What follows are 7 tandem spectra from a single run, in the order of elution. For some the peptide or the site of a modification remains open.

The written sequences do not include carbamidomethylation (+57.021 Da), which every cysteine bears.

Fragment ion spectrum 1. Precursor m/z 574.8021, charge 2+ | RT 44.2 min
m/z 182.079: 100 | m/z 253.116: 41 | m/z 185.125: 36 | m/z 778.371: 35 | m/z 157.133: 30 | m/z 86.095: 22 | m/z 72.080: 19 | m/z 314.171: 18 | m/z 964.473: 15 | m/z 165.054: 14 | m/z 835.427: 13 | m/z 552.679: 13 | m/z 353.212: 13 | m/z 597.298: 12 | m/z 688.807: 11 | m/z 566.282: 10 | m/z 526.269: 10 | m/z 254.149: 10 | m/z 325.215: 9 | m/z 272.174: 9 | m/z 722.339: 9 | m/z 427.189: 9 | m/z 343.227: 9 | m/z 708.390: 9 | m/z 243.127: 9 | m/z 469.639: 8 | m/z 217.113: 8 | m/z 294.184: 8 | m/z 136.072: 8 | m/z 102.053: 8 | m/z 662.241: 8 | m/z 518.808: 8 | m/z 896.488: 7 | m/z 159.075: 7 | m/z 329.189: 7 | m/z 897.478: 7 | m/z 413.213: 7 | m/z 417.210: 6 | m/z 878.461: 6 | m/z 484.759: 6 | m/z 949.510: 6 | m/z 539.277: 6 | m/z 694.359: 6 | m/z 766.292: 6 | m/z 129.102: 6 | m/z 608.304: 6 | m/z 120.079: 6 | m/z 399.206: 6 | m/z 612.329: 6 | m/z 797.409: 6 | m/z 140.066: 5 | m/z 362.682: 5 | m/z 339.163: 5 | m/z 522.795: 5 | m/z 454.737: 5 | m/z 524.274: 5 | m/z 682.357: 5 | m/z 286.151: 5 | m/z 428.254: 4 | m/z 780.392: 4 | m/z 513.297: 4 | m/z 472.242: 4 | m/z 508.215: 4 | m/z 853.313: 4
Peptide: LASVPSGGGAVAY (0.99)
Fragment matches:
m/z 182.079: 100 [y1] | m/z 253.116: 41 [y2] | m/z 185.125: 36 [b2] | m/z 778.371: 35 [y9] | m/z 157.133: 30 [a2] | m/z 86.095: 22 [immonium L/I] | m/z 72.080: 19 [immonium V] | m/z 314.171: 18 [?] | m/z 964.473: 15 [y11] | m/z 165.054: 14 [?] | m/z 835.427: 13 [?] | m/z 552.679: 13 [?] | m/z 353.212: 13 [b4-H2O] | m/z 597.298: 12 [?] | m/z 688.807: 11 [?] | m/z 566.282: 10 [precursor-NH3++] | m/z 526.269: 10 [?] | m/z 254.149: 10 [b3-H2O] | m/z 325.215: 9 [?] | m/z 272.174: 9 [?] | m/z 722.339: 9 [?] | m/z 427.189: 9 [int. PSGGGA] | m/z 343.227: 9 [?] | m/z 708.390: 9 [?] | m/z 243.127: 9 [?] | m/z 469.639: 8 [?] | m/z 217.113: 8 [?] | m/z 294.184: 8 [?] | m/z 136.072: 8 [immonium Y] | m/z 102.053: 8 [?] | m/z 662.241: 8 [?] | m/z 518.808: 8 [?] | m/z 896.488: 7 [b11] | m/z 159.075: 7 [int. AS] | m/z 329.189: 7 [?] | m/z 897.478: 7 [?] | m/z 413.213: 7 [?] | m/z 417.210: 6 [?] | m/z 878.461: 6 [b11-H2O] | m/z 484.759: 6 [?] | m/z 949.510: 6 [b12-H2O] | m/z 539.277: 6 [?] | m/z 694.359: 6 [?] | m/z 766.292: 6 [?] | m/z 129.102: 6 [?] | m/z 608.304: 6 [?] | m/z 120.079: 6 [?] | m/z 399.206: 6 [?] | m/z 612.329: 6 [b7] | m/z 797.409: 6 [b10] | m/z 140.066: 5 [?] | m/z 362.682: 5 [?] | m/z 339.163: 5 [?] | m/z 522.795: 5 [?] | m/z 454.737: 5 [?] | m/z 524.274: 5 [?] | m/z 682.357: 5 [?] | m/z 286.151: 5 [?] | m/z 428.254: 4 [?] | m/z 780.392: 4 [?] | m/z 513.297: 4 [?] | m/z 472.242: 4 [?] | m/z 508.215: 4 [?] | m/z 853.313: 4 [?]

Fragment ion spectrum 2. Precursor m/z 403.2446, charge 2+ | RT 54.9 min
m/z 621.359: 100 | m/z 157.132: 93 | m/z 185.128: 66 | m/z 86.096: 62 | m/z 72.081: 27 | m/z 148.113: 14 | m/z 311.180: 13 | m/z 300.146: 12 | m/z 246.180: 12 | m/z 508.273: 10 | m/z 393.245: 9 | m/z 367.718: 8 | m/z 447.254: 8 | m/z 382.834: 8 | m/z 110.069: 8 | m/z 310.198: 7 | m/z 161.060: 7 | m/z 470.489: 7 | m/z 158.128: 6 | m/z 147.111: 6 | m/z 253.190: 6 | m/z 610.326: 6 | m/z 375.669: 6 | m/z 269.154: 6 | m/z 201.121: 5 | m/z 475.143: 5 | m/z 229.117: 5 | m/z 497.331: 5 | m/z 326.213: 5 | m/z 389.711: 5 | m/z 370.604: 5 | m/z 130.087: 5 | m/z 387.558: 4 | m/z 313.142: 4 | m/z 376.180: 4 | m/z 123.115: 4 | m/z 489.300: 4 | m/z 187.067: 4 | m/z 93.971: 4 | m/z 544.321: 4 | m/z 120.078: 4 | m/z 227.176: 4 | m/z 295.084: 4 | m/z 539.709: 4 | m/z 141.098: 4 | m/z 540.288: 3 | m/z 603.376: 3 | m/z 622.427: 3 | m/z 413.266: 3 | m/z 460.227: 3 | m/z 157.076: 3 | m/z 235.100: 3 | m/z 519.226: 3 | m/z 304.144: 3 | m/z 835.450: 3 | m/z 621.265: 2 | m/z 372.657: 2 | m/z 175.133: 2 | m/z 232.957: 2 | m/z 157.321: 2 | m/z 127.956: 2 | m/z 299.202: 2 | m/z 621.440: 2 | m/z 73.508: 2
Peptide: AIIDFVK (0.95)
Fragment matches:
m/z 621.359: 100 [y5] | m/z 157.132: 93 [a2] | m/z 185.128: 66 [b2] | m/z 86.096: 62 [immonium L/I] | m/z 72.081: 27 [immonium V] | m/z 148.113: 14 [?] | m/z 311.180: 13 [y5++] | m/z 300.146: 12 [?] | m/z 246.180: 12 [y2] | m/z 508.273: 10 [y4] | m/z 393.245: 9 [y3] | m/z 367.718: 8 [y6++] | m/z 447.254: 8 [?] | m/z 382.834: 8 [?] | m/z 110.069: 8 [?] | m/z 310.198: 7 [?] | m/z 161.060: 7 [?] | m/z 470.489: 7 [?] | m/z 158.128: 6 [?] | m/z 147.111: 6 [y1] | m/z 253.190: 6 [?] | m/z 610.326: 6 [?] | m/z 375.669: 6 [?] | m/z 269.154: 6 [?] | m/z 201.121: 5 [int. ID-CO] | m/z 475.143: 5 [?] | m/z 229.117: 5 [int. ID] | m/z 497.331: 5 [?] | m/z 326.213: 5 [?] | m/z 389.711: 5 [?] | m/z 370.604: 5 [?] | m/z 130.087: 5 [y1-NH3] | m/z 387.558: 4 [?] | m/z 313.142: 4 [?] | m/z 376.180: 4 [?] | m/z 123.115: 4 [?] | m/z 489.300: 4 [?] | m/z 187.067: 4 [?] | m/z 93.971: 4 [?] | m/z 544.321: 4 [?] | m/z 120.078: 4 [immonium F] | m/z 227.176: 4 [int. II] | m/z 295.084: 4 [?] | m/z 539.709: 4 [?] | m/z 141.098: 4 [?] | m/z 540.288: 3 [?] | m/z 603.376: 3 [?] | m/z 622.427: 3 [?] | m/z 413.266: 3 [?] | m/z 460.227: 3 [?] | m/z 157.076: 3 [?] | m/z 235.100: 3 [?] | m/z 519.226: 3 [?] | m/z 304.144: 3 [?] | m/z 835.450: 3 [?] | m/z 621.265: 2 [?] | m/z 372.657: 2 [?] | m/z 175.133: 2 [?] | m/z 232.957: 2 [?] | m/z 157.321: 2 [?] | m/z 127.956: 2 [?] | m/z 299.202: 2 [?] | m/z 621.440: 2 [?] | m/z 73.508: 2 [?]

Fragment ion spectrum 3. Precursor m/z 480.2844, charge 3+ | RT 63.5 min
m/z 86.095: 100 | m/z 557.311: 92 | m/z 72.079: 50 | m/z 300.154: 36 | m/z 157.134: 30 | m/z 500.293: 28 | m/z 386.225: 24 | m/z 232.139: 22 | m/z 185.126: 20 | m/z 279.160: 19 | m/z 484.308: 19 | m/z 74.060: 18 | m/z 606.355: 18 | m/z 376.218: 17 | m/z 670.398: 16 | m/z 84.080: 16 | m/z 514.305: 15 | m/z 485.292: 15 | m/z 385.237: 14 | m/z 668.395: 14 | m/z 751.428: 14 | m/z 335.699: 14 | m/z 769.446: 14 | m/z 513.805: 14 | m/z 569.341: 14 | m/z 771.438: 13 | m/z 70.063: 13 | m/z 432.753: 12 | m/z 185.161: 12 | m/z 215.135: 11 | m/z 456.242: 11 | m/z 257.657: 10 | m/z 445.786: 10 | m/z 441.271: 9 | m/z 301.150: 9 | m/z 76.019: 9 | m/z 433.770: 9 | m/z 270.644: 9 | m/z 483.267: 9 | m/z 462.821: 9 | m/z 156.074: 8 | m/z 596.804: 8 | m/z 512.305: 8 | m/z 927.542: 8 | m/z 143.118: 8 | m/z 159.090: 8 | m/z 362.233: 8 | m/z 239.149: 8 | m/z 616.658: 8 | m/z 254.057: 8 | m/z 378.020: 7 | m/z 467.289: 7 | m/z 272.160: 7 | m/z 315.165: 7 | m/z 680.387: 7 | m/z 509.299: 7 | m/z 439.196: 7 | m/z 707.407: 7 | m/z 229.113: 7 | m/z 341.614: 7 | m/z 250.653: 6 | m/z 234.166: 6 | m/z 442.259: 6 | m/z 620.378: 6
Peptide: LADLVGVTLGPK[Carbamyl]GR (0.90)
Fragment matches:
m/z 86.095: 100 [immonium L/I] | m/z 557.311: 92 [y5] | m/z 72.079: 50 [immonium V] | m/z 300.154: 36 [b3] | m/z 157.134: 30 [a2] | m/z 500.293: 28 [y4] | m/z 386.225: 24 [y7++] | m/z 232.139: 22 [y2] | m/z 185.126: 20 [b2] | m/z 279.160: 19 [y5++] | m/z 484.308: 19 [a5] | m/z 74.060: 18 [immonium T] | m/z 606.355: 18 [?] | m/z 376.218: 17 [?] | m/z 670.398: 16 [y6] | m/z 84.080: 16 [?] | m/z 514.305: 15 [y10++ 13C] | m/z 485.292: 15 [?] | m/z 385.237: 14 [?] | m/z 668.395: 14 [b7] | m/z 751.428: 14 [b8-H2O] | m/z 335.699: 14 [y6++] | m/z 769.446: 14 [b8] | m/z 513.805: 14 [y10++] | m/z 569.341: 14 [?] | m/z 771.438: 13 [y7] | m/z 70.063: 13 [immonium P] | m/z 432.753: 12 [?] | m/z 185.161: 12 [?] | m/z 215.135: 11 [?] | m/z 456.242: 11 [?] | m/z 257.657: 10 [?] | m/z 445.786: 10 [?] | m/z 441.271: 9 [?] | m/z 301.150: 9 [?] | m/z 76.019: 9 [?] | m/z 433.770: 9 [?] | m/z 270.644: 9 [y5-NH3++] | m/z 483.267: 9 [y4-NH3] | m/z 462.821: 9 [?] | m/z 156.074: 8 [?] | m/z 596.804: 8 [?] | m/z 512.305: 8 [b5] | m/z 927.542: 8 [y9] | m/z 143.118: 8 [?] | m/z 159.090: 8 [?] | m/z 362.233: 8 [?] | m/z 239.149: 8 [?] | m/z 616.658: 8 [?] | m/z 254.057: 8 [?] | m/z 378.020: 7 [?] | m/z 467.289: 7 [?] | m/z 272.160: 7 [a3] | m/z 315.165: 7 [?] | m/z 680.387: 7 [?] | m/z 509.299: 7 [?] | m/z 439.196: 7 [?] | m/z 707.407: 7 [?] | m/z 229.113: 7 [?] | m/z 341.614: 7 [?] | m/z 250.653: 6 [y4++] | m/z 234.166: 6 [?] | m/z 442.259: 6 [?] | m/z 620.378: 6 [?]

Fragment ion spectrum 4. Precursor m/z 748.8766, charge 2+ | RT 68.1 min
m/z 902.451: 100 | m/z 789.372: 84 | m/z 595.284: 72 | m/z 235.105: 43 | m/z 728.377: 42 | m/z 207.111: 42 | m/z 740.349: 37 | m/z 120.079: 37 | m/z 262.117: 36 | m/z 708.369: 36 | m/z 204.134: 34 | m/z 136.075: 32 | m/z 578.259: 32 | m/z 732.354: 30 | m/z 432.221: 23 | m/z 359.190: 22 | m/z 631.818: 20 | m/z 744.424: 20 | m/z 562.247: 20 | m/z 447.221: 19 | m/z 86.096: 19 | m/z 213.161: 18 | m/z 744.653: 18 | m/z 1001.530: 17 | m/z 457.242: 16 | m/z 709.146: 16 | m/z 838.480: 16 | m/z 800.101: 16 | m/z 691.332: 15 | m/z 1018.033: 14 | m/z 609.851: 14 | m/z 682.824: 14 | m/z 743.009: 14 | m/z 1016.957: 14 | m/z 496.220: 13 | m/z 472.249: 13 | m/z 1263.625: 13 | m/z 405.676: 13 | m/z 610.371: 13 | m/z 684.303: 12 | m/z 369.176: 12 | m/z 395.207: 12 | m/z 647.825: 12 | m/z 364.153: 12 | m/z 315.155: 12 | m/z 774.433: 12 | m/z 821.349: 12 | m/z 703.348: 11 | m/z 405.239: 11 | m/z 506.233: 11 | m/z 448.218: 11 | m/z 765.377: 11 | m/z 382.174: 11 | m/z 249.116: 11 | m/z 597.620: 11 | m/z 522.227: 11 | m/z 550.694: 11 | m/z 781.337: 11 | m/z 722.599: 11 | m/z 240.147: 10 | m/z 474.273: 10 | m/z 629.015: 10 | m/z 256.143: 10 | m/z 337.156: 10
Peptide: YAFNVLGGLDNEGK (0.99)
Fragment matches:
m/z 902.451: 100 [y9] | m/z 789.372: 84 [y8] | m/z 595.284: 72 [b5] | m/z 235.105: 43 [b2] | m/z 728.377: 42 [?] | m/z 207.111: 42 [a2] | m/z 740.349: 37 [precursor-NH3++] | m/z 120.079: 37 [immonium F] | m/z 262.117: 36 [int. FN] | m/z 708.369: 36 [b6] | m/z 204.134: 34 [y2] | m/z 136.075: 32 [immonium Y] | m/z 578.259: 32 [b5-NH3] | m/z 732.354: 30 [y7] | m/z 432.221: 23 [int. AFNV] | m/z 359.190: 22 [?] | m/z 631.818: 20 [y12++] | m/z 744.424: 20 [?] | m/z 562.247: 20 [y5] | m/z 447.221: 19 [y4] | m/z 86.096: 19 [immonium L/I] | m/z 213.161: 18 [int. VL] | m/z 744.653: 18 [?] | m/z 1001.530: 17 [y10] | m/z 457.242: 16 [?] | m/z 709.146: 16 [?] | m/z 838.480: 16 [?] | m/z 800.101: 16 [?] | m/z 691.332: 15 [b6-NH3] | m/z 1018.033: 14 [?] | m/z 609.851: 14 [?] | m/z 682.824: 14 [?] | m/z 743.009: 14 [?] | m/z 1016.957: 14 [?] | m/z 496.220: 13 [b4] | m/z 472.249: 13 [?] | m/z 1263.625: 13 [?] | m/z 405.676: 13 [?] | m/z 610.371: 13 [?] | m/z 684.303: 12 [?] | m/z 369.176: 12 [?] | m/z 395.207: 12 [?] | m/z 647.825: 12 [?] | m/z 364.153: 12 [?] | m/z 315.155: 12 [?] | m/z 774.433: 12 [?] | m/z 821.349: 12 [?] | m/z 703.348: 11 [?] | m/z 405.239: 11 [?] | m/z 506.233: 11 [?] | m/z 448.218: 11 [?] | m/z 765.377: 11 [?] | m/z 382.174: 11 [b3] | m/z 249.116: 11 [?] | m/z 597.620: 11 [?] | m/z 522.227: 11 [?] | m/z 550.694: 11 [?] | m/z 781.337: 11 [?] | m/z 722.599: 11 [?] | m/z 240.147: 10 [?] | m/z 474.273: 10 [int. FNVL] | m/z 629.015: 10 [?] | m/z 256.143: 10 [?] | m/z 337.156: 10 [?]

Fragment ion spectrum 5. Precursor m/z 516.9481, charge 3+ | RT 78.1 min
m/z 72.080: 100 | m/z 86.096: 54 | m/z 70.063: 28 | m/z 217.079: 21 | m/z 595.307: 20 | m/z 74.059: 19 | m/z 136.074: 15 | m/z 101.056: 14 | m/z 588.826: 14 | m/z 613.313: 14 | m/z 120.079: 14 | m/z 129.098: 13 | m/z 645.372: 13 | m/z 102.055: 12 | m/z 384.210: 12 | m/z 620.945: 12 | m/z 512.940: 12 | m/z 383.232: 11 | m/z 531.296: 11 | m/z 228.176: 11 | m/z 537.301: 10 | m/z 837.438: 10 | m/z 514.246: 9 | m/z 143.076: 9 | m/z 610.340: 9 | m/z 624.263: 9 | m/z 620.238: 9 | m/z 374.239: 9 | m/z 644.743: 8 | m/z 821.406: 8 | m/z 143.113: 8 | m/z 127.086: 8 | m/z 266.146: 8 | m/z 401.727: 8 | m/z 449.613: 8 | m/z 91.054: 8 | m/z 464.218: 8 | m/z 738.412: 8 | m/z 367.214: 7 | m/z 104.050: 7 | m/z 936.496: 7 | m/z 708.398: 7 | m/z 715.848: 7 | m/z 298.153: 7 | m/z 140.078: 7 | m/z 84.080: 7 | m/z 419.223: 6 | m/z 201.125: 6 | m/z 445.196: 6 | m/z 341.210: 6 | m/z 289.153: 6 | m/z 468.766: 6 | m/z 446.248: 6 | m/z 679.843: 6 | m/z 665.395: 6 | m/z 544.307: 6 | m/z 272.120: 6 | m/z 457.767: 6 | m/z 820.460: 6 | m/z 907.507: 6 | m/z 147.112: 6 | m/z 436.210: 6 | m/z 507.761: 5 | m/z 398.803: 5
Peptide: TDLPSVVEK[Carbamyl]YLNK (0.90)
Fragment matches:
m/z 72.080: 100 [immonium V] | m/z 86.096: 54 [immonium L/I] | m/z 70.063: 28 [immonium P] | m/z 217.079: 21 [b2] | m/z 595.307: 20 [b6-H2O] | m/z 74.059: 19 [y1++] | m/z 136.074: 15 [immonium Y] | m/z 101.056: 14 [?] | m/z 588.826: 14 [?] | m/z 613.313: 14 [b6] | m/z 120.079: 14 [?] | m/z 129.098: 13 [?] | m/z 645.372: 13 [?] | m/z 102.055: 12 [immonium E] | m/z 384.210: 12 [?] | m/z 620.945: 12 [?] | m/z 512.940: 12 [?] | m/z 383.232: 11 [?] | m/z 531.296: 11 [?] | m/z 228.176: 11 [?] | m/z 537.301: 10 [y4] | m/z 837.438: 10 [y6] | m/z 514.246: 9 [b5] | m/z 143.076: 9 [?] | m/z 610.340: 9 [y10++] | m/z 624.263: 9 [?] | m/z 620.238: 9 [?] | m/z 374.239: 9 [y3] | m/z 644.743: 8 [?] | m/z 821.406: 8 [?] | m/z 143.113: 8 [?] | m/z 127.086: 8 [?] | m/z 266.146: 8 [?] | m/z 401.727: 8 [?] | m/z 449.613: 8 [?] | m/z 91.054: 8 [?] | m/z 464.218: 8 [?] | m/z 738.412: 8 [?] | m/z 367.214: 7 [?] | m/z 104.050: 7 [?] | m/z 936.496: 7 [y7] | m/z 708.398: 7 [y5] | m/z 715.848: 7 [?] | m/z 298.153: 7 [?] | m/z 140.078: 7 [?] | m/z 84.080: 7 [immonium K-NH3] | m/z 419.223: 6 [y6++] | m/z 201.125: 6 [?] | m/z 445.196: 6 [?] | m/z 341.210: 6 [?] | m/z 289.153: 6 [?] | m/z 468.766: 6 [y7++] | m/z 446.248: 6 [?] | m/z 679.843: 6 [?] | m/z 665.395: 6 [?] | m/z 544.307: 6 [?] | m/z 272.120: 6 [?] | m/z 457.767: 6 [?] | m/z 820.460: 6 [?] | m/z 907.507: 6 [?] | m/z 147.112: 6 [y1] | m/z 436.210: 6 [?] | m/z 507.761: 5 [?] | m/z 398.803: 5 [?]

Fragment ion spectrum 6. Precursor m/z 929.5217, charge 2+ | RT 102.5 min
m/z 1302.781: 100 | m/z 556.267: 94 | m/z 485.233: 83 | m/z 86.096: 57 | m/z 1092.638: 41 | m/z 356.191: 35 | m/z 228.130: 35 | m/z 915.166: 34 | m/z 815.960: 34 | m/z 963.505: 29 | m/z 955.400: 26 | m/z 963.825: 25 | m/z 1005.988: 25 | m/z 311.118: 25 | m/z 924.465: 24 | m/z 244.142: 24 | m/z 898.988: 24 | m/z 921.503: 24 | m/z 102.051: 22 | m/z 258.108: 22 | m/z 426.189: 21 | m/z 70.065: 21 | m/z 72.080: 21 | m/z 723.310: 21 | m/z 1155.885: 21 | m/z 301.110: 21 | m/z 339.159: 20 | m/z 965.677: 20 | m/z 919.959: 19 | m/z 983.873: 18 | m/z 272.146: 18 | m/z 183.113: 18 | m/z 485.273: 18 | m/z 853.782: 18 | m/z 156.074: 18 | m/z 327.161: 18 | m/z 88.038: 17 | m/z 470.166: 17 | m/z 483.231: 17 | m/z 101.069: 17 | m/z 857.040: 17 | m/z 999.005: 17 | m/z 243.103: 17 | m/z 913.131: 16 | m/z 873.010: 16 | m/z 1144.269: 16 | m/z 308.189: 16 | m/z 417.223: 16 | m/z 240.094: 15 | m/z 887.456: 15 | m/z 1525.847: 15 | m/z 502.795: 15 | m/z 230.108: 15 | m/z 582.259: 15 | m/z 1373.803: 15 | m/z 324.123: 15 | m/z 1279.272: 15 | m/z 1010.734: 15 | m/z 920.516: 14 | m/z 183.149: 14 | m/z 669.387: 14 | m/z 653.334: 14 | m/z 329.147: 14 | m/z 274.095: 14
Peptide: NIQEAPLPLNVILSISH (0.75); or anything else (0.25)
Fragment matches:
m/z 1302.781: 100 [y12] | m/z 556.267: 94 [b5] | m/z 485.233: 83 [b4] | m/z 86.096: 57 [immonium L/I] | m/z 1092.638: 41 [y10] | m/z 356.191: 35 [b3] | m/z 228.130: 35 [b2] | m/z 915.166: 34 [?] | m/z 815.960: 34 [y15++] | m/z 963.505: 29 [?] | m/z 955.400: 26 [?] | m/z 963.825: 25 [?] | m/z 1005.988: 25 [?] | m/z 311.118: 25 [?] | m/z 924.465: 24 [?] | m/z 244.142: 24 [?] | m/z 898.988: 24 [?] | m/z 921.503: 24 [?] | m/z 102.051: 22 [?] | m/z 258.108: 22 [?] | m/z 426.189: 21 [?] | m/z 70.065: 21 [immonium P] | m/z 72.080: 21 [immonium V] | m/z 723.310: 21 [?] | m/z 1155.885: 21 [?] | m/z 301.110: 21 [?] | m/z 339.159: 20 [b3-NH3] | m/z 965.677: 20 [?] | m/z 919.959: 19 [?] | m/z 983.873: 18 [?] | m/z 272.146: 18 [?] | m/z 183.113: 18 [?] | m/z 485.273: 18 [?] | m/z 853.782: 18 [?] | m/z 156.074: 18 [y1] | m/z 327.161: 18 [?] | m/z 88.038: 17 [?] | m/z 470.166: 17 [?] | m/z 483.231: 17 [?] | m/z 101.069: 17 [immonium Q] | m/z 857.040: 17 [?] | m/z 999.005: 17 [?] | m/z 243.103: 17 [y2] | m/z 913.131: 16 [?] | m/z 873.010: 16 [?] | m/z 1144.269: 16 [?] | m/z 308.189: 16 [?] | m/z 417.223: 16 [?] | m/z 240.094: 15 [?] | m/z 887.456: 15 [?] | m/z 1525.847: 15 [?] | m/z 502.795: 15 [?] | m/z 230.108: 15 [?] | m/z 582.259: 15 [?] | m/z 1373.803: 15 [y13] | m/z 324.123: 15 [?] | m/z 1279.272: 15 [?] | m/z 1010.734: 15 [?] | m/z 920.516: 14 [precursor-H2O++] | m/z 183.149: 14 [?] | m/z 669.387: 14 [y6] | m/z 653.334: 14 [b6] | m/z 329.147: 14 [?] | m/z 274.095: 14 [?]

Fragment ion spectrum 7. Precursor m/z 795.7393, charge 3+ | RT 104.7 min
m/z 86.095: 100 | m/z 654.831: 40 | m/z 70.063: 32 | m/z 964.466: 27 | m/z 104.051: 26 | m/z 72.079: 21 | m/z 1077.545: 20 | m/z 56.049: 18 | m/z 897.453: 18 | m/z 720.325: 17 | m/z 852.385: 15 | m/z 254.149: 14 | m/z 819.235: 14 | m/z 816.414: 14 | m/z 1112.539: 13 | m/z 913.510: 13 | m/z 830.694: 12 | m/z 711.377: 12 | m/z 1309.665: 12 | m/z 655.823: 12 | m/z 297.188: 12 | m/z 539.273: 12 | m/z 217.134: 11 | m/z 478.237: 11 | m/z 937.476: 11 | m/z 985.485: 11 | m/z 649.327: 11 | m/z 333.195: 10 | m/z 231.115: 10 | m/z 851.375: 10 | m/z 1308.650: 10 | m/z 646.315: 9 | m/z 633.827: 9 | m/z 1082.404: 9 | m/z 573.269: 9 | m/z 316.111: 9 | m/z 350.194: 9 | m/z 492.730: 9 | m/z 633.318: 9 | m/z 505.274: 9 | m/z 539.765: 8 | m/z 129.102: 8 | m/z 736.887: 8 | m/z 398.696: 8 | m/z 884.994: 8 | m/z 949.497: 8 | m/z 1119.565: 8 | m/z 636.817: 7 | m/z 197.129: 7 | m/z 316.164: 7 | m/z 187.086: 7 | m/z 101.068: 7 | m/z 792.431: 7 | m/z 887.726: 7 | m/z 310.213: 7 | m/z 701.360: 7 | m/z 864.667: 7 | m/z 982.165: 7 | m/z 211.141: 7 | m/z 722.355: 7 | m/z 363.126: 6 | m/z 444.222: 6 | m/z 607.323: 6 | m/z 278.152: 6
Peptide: LAMQEFMILPVGASTFK[Carbamyl]EAMK (0.90)
Fragment matches:
m/z 86.095: 100 [immonium L/I] | m/z 654.831: 40 [y12++] | m/z 70.063: 32 [immonium P] | m/z 964.466: 27 [b8] | m/z 104.051: 26 [immonium M] | m/z 72.079: 21 [immonium V] | m/z 1077.545: 20 [b9] | m/z 56.049: 18 [?] | m/z 897.453: 18 [y7] | m/z 720.325: 17 [b6] | m/z 852.385: 15 [?] | m/z 254.149: 14 [int. PVG] | m/z 819.235: 14 [?] | m/z 816.414: 14 [?] | m/z 1112.539: 13 [y10] | m/z 913.510: 13 [?] | m/z 830.694: 12 [?] | m/z 711.377: 12 [y13++] | m/z 1309.665: 12 [y12 13C] | m/z 655.823: 12 [?] | m/z 297.188: 12 [?] | m/z 539.273: 12 [?] | m/z 217.134: 11 [?] | m/z 478.237: 11 [y4] | m/z 937.476: 11 [?] | m/z 985.485: 11 [?] | m/z 649.327: 11 [y5] | m/z 333.195: 10 [?] | m/z 231.115: 10 [?] | m/z 851.375: 10 [b7] | m/z 1308.650: 10 [y12] | m/z 646.315: 9 [y12-NH3++] | m/z 633.827: 9 [?] | m/z 1082.404: 9 [?] | m/z 573.269: 9 [b5] | m/z 316.111: 9 [?] | m/z 350.194: 9 [?] | m/z 492.730: 9 [?] | m/z 633.318: 9 [?] | m/z 505.274: 9 [?] | m/z 539.765: 8 [?] | m/z 129.102: 8 [y1-H2O] | m/z 736.887: 8 [?] | m/z 398.696: 8 [?] | m/z 884.994: 8 [?] | m/z 949.497: 8 [?] | m/z 1119.565: 8 [?] | m/z 636.817: 7 [?] | m/z 197.129: 7 [int. PV] | m/z 316.164: 7 [b3] | m/z 187.086: 7 [?] | m/z 101.068: 7 [?] | m/z 792.431: 7 [?] | m/z 887.726: 7 [?] | m/z 310.213: 7 [int. LPV] | m/z 701.360: 7 [?] | m/z 864.667: 7 [?] | m/z 982.165: 7 [?] | m/z 211.141: 7 [?] | m/z 722.355: 7 [?] | m/z 363.126: 6 [?] | m/z 444.222: 6 [b4] | m/z 607.323: 6 [?] | m/z 278.152: 6 [y2]

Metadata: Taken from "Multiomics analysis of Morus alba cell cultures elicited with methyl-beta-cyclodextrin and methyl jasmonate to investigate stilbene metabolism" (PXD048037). Source organism: Morus alba. Sample conditions: material: suspension culture cells; extract: total protein, phenol extraction, tryptic digest. The peptides come from proteins digested with trypsin. Instrument: 6550 iFunnel Q-TOF LC/MS, CID.